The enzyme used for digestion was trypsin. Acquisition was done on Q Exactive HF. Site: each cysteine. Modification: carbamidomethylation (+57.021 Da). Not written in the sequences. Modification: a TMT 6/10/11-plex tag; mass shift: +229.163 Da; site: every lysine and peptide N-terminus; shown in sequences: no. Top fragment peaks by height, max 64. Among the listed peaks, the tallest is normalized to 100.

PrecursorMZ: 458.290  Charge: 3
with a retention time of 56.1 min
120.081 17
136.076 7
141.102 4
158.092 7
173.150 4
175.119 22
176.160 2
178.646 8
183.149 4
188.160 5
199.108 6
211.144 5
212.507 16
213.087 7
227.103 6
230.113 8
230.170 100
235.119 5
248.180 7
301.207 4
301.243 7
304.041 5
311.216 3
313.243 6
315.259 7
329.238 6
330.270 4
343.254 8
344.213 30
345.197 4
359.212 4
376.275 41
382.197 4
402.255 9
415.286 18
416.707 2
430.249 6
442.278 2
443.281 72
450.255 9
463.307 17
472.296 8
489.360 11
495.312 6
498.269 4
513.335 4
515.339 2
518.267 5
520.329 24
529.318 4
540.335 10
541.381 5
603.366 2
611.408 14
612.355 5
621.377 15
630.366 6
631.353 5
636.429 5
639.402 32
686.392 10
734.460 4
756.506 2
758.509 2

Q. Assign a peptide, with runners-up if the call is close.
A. NVPVITGSK (99%)

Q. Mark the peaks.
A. 230.170 [cleaved tag] | 344.213 [b1] | 376.275 [y1] | 415.286 [a2] | 443.281 [b2] | 463.307 [y2] | 520.329 [y3] | 540.335 [b3] | 603.366 [y4-H2O] | 611.408 [a4] | 621.377 [y4] | 639.402 [b4] | 734.460 [y5]

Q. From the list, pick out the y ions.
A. y1, y2, y3, y4 and y5.

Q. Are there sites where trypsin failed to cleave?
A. Count: 0.